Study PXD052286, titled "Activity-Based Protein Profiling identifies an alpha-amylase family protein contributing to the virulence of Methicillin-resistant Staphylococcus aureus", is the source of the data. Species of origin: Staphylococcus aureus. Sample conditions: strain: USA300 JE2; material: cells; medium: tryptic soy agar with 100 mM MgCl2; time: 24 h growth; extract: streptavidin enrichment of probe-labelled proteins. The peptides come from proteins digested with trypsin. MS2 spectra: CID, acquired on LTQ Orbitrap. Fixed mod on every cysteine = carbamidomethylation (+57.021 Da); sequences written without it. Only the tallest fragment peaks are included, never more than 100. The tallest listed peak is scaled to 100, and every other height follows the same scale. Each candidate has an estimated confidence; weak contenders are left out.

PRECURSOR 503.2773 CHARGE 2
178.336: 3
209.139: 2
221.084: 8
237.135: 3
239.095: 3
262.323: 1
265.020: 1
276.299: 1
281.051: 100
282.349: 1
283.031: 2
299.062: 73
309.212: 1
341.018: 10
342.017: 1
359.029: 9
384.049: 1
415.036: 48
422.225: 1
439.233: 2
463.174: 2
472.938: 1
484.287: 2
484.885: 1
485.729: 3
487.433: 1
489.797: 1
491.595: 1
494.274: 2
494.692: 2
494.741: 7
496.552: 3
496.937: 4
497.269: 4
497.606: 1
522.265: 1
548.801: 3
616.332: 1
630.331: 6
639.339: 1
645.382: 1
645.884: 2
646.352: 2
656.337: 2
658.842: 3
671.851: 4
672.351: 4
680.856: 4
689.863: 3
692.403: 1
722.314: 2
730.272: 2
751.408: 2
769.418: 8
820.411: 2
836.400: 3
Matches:
- HVLGDVTHK: 90%
Chemical formula: C44H72N14O13 | Calculated monoisotopic mass: 1004.5403 Da | Share of listed intensity explained: 6% | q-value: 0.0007 | Order not fixed by the main ion series: H1-V2, G4-D5, V6-K9
Labelled peaks: 209.14 is a2, 237.14 is b2, 484.29 is y4, 494.27 is precursor-H2O++, 522.27 is b5, 656.34 is y6, 751.41 is y7-H2O, 769.42 is y7